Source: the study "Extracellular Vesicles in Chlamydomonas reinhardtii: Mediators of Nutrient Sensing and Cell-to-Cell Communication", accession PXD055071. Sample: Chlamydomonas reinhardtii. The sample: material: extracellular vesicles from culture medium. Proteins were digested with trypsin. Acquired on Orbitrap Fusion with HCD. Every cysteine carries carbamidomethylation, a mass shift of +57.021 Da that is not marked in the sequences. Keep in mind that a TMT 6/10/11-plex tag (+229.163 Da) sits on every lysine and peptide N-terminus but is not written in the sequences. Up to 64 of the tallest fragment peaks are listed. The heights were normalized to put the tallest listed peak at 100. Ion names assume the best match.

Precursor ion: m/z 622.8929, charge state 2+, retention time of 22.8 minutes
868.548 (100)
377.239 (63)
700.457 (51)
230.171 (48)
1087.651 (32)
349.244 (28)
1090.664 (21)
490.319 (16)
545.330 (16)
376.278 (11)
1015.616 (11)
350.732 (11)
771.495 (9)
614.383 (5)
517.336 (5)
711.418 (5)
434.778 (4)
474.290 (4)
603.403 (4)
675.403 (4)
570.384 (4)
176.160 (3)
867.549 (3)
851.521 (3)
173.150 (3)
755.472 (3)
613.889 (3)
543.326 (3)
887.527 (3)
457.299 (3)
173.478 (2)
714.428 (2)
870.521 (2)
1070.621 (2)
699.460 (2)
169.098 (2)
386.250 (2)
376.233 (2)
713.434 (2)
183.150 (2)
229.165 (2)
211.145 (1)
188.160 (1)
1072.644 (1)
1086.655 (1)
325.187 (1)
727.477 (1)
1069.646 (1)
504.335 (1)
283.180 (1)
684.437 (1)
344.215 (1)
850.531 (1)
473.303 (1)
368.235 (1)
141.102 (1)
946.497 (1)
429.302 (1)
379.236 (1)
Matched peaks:
376.278	y1 +K
490.319	y2 +N
603.403	y3 +I
700.457	y4 +P
350.732	y4^2
771.495	y5 +A
386.250	y5^2
868.548	y6 +P
434.778	y6^2
377.239	b1 +F
474.290	b2 +P
545.330	b3 +A
755.472	b5 +PI
851.521	y6-NH3
349.244	a1
517.336	a3
727.477	a5
613.889	p-H2O^2
614.383	p-NH3^2
141.102	int(PA-CO)
169.098	int(PA)
183.150	int(PI-CO)
211.145	int(PI)
325.187	int(PIN)
379.236	int(PAPI)
230.171	tag ion
First choice: FPAPINK
Match confidence: 0.99
Mods: only the fixed ones | Theoretical neutral mass: 1243.7694 Da | Error: +1.5 ppm | Matched intensity: 76% | Backbone bonds with an ion: 6 of 6 | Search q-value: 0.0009 | Precursor neutral mass: 1243.771 Da | Residues the ladder does not order: none